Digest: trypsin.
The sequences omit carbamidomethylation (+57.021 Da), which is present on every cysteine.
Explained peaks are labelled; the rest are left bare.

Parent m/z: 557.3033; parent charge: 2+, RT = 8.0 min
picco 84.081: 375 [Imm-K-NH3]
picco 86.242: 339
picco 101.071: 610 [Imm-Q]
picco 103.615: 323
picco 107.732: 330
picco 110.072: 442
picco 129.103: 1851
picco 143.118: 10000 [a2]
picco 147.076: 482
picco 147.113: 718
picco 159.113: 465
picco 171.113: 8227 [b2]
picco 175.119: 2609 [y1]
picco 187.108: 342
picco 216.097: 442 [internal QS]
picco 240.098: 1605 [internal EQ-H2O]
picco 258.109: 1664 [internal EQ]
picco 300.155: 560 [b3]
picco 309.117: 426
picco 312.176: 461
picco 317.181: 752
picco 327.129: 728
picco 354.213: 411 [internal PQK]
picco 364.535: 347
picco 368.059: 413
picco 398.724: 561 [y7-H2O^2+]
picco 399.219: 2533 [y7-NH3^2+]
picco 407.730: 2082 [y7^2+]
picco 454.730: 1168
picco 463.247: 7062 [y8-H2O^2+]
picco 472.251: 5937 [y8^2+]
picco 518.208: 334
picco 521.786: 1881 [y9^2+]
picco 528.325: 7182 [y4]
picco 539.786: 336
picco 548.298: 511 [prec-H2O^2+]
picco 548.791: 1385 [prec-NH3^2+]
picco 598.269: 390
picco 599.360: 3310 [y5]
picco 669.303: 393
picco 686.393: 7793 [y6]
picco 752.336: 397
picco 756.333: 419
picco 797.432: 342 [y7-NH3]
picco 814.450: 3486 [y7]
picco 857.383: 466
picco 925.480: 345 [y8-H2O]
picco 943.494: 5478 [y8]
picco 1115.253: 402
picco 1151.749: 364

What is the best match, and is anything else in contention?
AVEQSAPQKR
ID confidence: secure
Could also be: none found

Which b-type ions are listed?
b2 and b3.

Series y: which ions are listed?
y1, y4, y5, y6, y7, y8 and y9.